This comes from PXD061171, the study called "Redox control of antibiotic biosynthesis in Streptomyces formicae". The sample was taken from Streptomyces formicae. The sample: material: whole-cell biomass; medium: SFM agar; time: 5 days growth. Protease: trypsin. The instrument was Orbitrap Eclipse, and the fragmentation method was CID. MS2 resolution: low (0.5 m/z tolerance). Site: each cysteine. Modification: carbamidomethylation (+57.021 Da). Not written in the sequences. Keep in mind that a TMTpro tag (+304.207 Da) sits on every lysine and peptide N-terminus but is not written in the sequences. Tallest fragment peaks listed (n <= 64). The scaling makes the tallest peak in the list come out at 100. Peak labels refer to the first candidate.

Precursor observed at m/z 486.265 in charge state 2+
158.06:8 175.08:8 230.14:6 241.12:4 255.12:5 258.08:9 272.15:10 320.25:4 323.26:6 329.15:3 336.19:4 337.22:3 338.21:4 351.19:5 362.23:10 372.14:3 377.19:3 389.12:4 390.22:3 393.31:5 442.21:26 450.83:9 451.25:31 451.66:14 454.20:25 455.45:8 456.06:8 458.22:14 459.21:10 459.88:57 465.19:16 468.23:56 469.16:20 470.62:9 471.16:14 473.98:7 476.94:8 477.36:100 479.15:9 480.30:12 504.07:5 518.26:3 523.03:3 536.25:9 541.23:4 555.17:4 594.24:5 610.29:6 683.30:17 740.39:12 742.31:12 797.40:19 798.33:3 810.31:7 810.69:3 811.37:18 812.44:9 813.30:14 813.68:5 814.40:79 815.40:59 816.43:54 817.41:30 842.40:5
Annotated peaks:
- y1 +R, 175.08
- y6, 610.29
- b1 +G, 362.23
- b3 +SS, 536.25
- b4 +F, 683.30
- b5 +G, 740.39
- b6 +G, 797.40
- y1-NH3, 158.06
- y3-NH3, 272.15
- b3-H2O, 518.26
- parent-H2O++, 477.36
- b6 isotope, 798.33
Hits:
1. GSSFGGR (0.99)
Elemental formula: C35[13C]7H67N11[15N]2O13; Theoretical neutral mass: 970.5157 Da; Matched intensity: 22%; Bonds covered: 5 of 6; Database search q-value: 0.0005; Protein: D-inositol 3-phosphate glycosyltransferase (KY5_1645c, A0A291Q597); Residues: 382-388